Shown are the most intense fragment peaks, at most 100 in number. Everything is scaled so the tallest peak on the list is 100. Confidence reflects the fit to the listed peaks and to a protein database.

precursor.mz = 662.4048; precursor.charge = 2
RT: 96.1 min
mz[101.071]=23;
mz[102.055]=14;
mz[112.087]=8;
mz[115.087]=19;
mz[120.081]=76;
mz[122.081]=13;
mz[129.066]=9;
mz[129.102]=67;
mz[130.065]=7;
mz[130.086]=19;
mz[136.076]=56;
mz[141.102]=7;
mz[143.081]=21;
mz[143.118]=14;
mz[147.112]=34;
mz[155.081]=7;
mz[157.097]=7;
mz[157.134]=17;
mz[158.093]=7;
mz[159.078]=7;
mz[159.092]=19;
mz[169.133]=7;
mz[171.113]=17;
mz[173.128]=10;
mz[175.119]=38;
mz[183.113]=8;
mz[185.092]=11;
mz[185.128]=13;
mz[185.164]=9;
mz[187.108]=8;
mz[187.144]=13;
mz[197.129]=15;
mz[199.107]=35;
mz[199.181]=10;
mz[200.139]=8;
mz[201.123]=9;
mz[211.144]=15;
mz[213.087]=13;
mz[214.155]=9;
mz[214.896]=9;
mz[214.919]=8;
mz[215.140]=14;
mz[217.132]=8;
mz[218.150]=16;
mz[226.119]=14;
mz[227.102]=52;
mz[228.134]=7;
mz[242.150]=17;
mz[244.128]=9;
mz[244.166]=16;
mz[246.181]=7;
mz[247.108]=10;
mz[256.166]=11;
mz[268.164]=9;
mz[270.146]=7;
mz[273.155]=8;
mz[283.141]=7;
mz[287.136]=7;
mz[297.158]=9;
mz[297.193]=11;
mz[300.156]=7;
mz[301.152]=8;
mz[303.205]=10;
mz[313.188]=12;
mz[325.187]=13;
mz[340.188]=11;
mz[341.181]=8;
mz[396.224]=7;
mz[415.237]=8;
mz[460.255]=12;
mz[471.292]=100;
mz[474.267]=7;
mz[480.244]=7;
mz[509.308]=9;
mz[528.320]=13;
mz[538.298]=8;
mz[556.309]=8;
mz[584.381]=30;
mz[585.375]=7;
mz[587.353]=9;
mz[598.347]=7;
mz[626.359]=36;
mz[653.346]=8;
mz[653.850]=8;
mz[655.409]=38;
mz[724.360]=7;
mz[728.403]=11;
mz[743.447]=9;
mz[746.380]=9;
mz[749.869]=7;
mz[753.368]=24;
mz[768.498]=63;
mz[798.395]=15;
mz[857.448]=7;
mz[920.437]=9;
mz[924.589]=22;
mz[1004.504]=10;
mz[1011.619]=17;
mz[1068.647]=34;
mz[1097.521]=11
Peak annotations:
- 147.112: y1+ +K
- 246.181: y2+ +V
- 303.205: y3+ +G
- 471.292: y5+ +PA
- 584.381: y6+ +L
- 655.409: y7+ +A
- 768.498: y8+ +L
- 924.589: y10+ +GV
- 1011.619: y11+ +S
- 1068.647: y12+ +G
- 143.081: b2+ +AA
- 256.166: b3+ +L
- 313.188: b4+ +G
- 556.309: b7+ +SGV
- 129.102: y1-H2O+
- 130.086: y1-NH3+
- 538.298: b7-H2O+
- 115.087: a2+
- 226.119: int PAG
- 228.134: int AGV
- 242.150: int ALG
- 244.128: int SGV
- 301.152: int GSGV
- 325.187: int PAGV
Top hit: AALGSGVLALPAGVK
ID confidence: 0.99
Other contenders: none found
Modified residues: none; Chemical formula: C60H106N16O17; Monoisotopic mass: 1322.7922 Da; Precursor error: +2.2 ppm; Matched intensity: 37%; Bonds covered: 11 of 14; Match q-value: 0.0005; Neutral mass: 1322.795 Da

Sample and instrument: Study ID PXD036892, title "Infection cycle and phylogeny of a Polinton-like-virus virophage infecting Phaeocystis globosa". Experimental condition: method: Q Exactive HF. Digestion protease: trypsin. Fragmented using HCD.